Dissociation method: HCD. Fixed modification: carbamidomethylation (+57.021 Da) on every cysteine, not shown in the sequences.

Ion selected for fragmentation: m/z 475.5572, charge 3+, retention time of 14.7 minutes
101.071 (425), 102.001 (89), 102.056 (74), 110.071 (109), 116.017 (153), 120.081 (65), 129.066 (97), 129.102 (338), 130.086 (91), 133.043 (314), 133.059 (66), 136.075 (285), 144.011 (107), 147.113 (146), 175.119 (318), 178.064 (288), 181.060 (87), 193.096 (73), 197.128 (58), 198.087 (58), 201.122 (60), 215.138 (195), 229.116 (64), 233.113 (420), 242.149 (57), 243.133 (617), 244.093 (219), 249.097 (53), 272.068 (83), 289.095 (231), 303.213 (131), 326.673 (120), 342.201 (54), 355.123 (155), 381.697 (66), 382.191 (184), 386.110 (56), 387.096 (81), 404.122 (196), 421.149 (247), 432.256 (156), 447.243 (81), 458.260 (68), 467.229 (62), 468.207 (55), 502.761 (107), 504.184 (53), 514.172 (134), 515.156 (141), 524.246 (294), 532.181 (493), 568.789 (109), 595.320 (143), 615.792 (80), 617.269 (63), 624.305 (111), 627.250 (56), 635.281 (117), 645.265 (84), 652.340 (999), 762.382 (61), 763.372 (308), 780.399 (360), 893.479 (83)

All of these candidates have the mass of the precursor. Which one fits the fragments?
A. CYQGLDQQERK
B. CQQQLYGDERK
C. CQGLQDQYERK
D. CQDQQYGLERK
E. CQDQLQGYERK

(E)

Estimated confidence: 0.99
Matched peaks:
mz,ion
101.071,Imm-Q
102.056,Imm-E
129.102,y1-H2O
130.086,y1-NH3
133.043,a1
136.075,Imm-Y
147.113,y1
242.149,internal-QL
244.093,internal-QD
272.068,b2-NH3
289.095,b2
303.213,y2
326.673,y5 2+
381.697,y6-H2O 2+
382.191,y6-NH3 2+
386.110,b3-H2O
387.096,b3-NH3
404.122,b3
432.256,y3
447.243,y7 2+
502.761,y8-NH3 2+
504.184,a4
514.172,b4-H2O
515.156,b4-NH3
532.181,b4
568.789,y9 2+
595.320,y4
617.269,a5
624.305,y10-NH3 2+
627.250,b5-H2O
645.265,b5
652.340,y5
762.382,y6-H2O
763.372,y6-NH3
780.399,y6
893.479,y7